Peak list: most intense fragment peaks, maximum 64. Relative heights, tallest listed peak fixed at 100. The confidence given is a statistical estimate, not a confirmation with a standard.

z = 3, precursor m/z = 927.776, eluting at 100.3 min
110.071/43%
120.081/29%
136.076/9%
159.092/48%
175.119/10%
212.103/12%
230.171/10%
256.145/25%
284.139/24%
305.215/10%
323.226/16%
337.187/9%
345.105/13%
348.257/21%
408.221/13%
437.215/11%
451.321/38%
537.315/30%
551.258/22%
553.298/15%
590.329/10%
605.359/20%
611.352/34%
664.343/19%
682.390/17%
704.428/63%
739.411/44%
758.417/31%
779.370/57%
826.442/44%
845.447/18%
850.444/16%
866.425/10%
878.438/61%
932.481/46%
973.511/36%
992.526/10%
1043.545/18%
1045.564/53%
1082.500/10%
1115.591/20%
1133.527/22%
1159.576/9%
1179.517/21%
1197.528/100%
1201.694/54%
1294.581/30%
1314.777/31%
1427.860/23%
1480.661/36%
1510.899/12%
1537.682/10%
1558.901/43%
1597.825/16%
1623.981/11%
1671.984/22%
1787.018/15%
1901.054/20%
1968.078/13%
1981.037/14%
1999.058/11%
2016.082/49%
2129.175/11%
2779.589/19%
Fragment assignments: F immonium at 120.081, W immonium at 159.092, intact tag at 305.215, y(1) at 451.321, b(2) at 553.298, y(2) at 611.352, y(3) at 682.390, y(4) at 739.411, y(5) at 826.442, b(5) at 866.425, y(6) at 973.511, b(7) at 1082.500, y(8) at 1115.591, b(8)-CH4SO at 1133.527, b(8)-H2O at 1179.517, b(8) at 1197.528, b(9) at 1294.581, b(10) at 1480.661
Rank 1: (tmtpro)-M(ox)TPTDDTDPWWAAFSGAC(cam)K(tmtpro) (prob. 99%)
Bonds covered: 13 of 18 | Observed mass: 2780.306 Da

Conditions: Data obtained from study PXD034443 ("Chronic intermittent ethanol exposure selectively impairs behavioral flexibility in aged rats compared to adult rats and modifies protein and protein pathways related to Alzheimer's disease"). Organism: Rattus norvegicus. Sample details: material: hippocampus; time: young adult (8 weeks old at start); tmt mix: ethanol gavage and water gavage rats; fraction: 3. The proteins had been digested by trypsin. Instrument: Q Exactive HF.